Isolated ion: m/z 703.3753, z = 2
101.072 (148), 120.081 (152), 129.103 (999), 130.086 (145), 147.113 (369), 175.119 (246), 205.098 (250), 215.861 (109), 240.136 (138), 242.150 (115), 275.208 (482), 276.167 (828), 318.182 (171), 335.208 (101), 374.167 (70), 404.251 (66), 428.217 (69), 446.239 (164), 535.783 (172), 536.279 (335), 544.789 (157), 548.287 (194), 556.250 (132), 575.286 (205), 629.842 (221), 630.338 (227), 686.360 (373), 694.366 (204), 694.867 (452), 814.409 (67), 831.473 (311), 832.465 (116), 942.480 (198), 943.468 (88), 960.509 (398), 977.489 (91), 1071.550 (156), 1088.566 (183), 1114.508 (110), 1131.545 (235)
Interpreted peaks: 147.11: y1+ +K, 275.21: y2+ +K, 404.25: y3+ +E, 831.47: y7+, 960.51: y8+ +E, 1088.57: y9+ +Q, 544.79: y9++, 629.84: y11++ +GI, 205.10: b2+ +FG, 318.18: b3+ +I, 446.24: b4+ +Q, 575.29: b5+ +E, 1131.55: b10+, 129.10: y1-H2O+, 130.09: y1-NH3+, 1071.55: y9-NH3+, 535.78: y9-H2O++, 536.28: y9-NH3++, 1114.51: b10-NH3+, 694.37: parent-H2O++, 694.87: parent-NH3++, 242.15: int. IQ, 428.22: int. GIQE, 101.07: imm(Q), 120.08: imm(F)
Proposed sequence: FGIQEKGNQEKK [0.99]
Mods: none; Theoretical neutral mass: 1404.7361 Da; Explained intensity: 68%; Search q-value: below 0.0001; Protein's organism: Mus musculus; Order not fixed by the main ion series: K6-Q9

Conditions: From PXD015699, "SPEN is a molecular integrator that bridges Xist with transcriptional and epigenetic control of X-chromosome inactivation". The sample was obtained from Mus musculus. Experimental condition: material: nuclear extract; extract: GFP-trap immunoprecipitate. Enzyme: trypsin. Instrument: Q Exactive HF-X, HCD.